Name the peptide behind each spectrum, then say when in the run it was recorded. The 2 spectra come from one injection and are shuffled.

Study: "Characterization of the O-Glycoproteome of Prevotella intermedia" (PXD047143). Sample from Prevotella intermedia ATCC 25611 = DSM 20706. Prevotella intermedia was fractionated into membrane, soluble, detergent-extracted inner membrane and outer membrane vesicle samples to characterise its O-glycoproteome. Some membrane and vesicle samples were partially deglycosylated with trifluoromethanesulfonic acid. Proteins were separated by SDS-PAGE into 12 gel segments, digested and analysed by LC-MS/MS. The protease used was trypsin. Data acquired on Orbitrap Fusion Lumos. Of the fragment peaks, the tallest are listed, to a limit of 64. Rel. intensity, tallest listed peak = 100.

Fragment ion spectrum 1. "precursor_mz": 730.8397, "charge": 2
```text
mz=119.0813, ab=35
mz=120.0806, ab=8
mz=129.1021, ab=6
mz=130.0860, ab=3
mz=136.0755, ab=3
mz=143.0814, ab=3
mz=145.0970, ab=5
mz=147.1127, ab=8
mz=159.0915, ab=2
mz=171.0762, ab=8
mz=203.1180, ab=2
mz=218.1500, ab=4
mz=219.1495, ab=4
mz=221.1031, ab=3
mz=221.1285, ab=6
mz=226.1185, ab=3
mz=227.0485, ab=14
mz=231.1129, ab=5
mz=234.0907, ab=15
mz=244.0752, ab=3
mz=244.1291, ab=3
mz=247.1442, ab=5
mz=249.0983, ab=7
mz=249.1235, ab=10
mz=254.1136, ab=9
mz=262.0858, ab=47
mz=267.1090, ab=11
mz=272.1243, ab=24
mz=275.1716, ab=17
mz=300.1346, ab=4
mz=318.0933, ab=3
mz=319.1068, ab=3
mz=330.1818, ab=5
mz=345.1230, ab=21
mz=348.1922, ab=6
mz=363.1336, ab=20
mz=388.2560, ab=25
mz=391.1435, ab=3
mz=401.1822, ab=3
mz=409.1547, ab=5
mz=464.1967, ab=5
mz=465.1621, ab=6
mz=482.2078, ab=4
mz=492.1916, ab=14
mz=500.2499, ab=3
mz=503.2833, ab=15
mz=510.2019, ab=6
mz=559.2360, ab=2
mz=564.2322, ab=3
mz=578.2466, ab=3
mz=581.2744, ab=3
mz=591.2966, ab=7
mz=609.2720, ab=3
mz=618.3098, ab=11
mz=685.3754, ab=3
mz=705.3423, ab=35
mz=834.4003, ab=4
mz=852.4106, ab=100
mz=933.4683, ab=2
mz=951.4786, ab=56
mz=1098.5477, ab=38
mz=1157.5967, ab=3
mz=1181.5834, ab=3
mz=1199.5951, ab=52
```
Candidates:
* TC[Carbamidomethyl]TFVFSDDLGAK | 99%
Assignments:
147.1127  y1
218.1500  y2
275.1716  y3
388.2560  y4
503.2833  y5
618.3098  y6
705.3423  y7
852.4106  y8
951.4786  y9
1098.5477  y10
1199.5951  y11
262.0858  b2
363.1336  b3
510.2019  b4
609.2720  b5
129.1021  y1-18
130.0860  y1-17
834.4003  y8-18
933.4683  y9-18
1181.5834  y11-18
591.2966  y11-18^2
244.0752  b2-18
345.1230  b3-18
492.1916  b4-18
234.0907  a2
482.2078  a4
581.2744  a5
219.1495  FV-28 internal
221.1285  TF-28 internal
231.1129  TF-18 internal
247.1442  FV internal
249.1235  TF internal
318.0933  SDD internal
330.1818  TFV-18 internal
348.1922  TFV internal
391.1435  C[Carbamidomethyl]TF-18 internal
409.1547  C[Carbamidomethyl]TF internal
465.1621  FSDD internal
120.0806  imm. F
Eluted at 40.8 min

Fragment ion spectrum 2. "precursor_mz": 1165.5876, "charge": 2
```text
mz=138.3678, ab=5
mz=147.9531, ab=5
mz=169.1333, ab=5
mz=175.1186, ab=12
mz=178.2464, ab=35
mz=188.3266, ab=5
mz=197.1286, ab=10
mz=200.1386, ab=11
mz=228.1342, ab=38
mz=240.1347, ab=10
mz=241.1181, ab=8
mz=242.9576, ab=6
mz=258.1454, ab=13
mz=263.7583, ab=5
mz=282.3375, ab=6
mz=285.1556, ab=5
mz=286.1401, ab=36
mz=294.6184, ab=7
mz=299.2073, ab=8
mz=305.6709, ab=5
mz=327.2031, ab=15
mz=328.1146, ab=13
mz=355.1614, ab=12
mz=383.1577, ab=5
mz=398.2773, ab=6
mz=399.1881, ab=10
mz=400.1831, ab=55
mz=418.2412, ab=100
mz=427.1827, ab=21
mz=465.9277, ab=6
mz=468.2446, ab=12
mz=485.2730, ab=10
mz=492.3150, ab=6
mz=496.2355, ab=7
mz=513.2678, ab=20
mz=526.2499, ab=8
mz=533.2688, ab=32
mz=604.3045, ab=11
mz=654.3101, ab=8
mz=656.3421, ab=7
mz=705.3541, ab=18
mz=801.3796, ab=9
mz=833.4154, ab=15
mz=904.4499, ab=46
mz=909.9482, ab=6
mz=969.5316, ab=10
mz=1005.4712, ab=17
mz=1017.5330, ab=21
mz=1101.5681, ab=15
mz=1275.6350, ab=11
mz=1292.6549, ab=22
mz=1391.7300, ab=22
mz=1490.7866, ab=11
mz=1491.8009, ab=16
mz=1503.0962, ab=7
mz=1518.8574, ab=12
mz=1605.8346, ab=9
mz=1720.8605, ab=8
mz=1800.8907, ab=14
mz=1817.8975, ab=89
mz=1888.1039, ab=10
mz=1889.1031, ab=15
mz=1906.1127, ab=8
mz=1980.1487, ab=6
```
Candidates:
* DGLNIPDDVVQFIAQTAN[Deamidated]GSVR | 99%
Assignments:
175.1186  y1
418.2412  y4
533.2688  y5
604.3045  y6
705.3541  y7
833.4154  y8
904.4499  y9
1017.5330  y10
1292.6549  y12
1391.7300  y13
1490.7866  y14
1605.8346  y15
1720.8605  y16
1817.8975  y17
286.1401  b3
400.1831  b4
513.2678  b5
1275.6350  y12-17
1800.8907  y17-17
383.1577  b4-17
496.2355  b5-17
258.1454  a3
485.2730  a5
200.1386  LN-28 internal
228.1342  LN internal
285.1556  GLN internal
327.2031  VVQ internal
328.1146  PDD internal
427.1827  PDDV internal
526.2499  PDDVV internal
654.3101  PDDVVQ internal
1491.8009  y14 isotope
Eluted at 65.4 min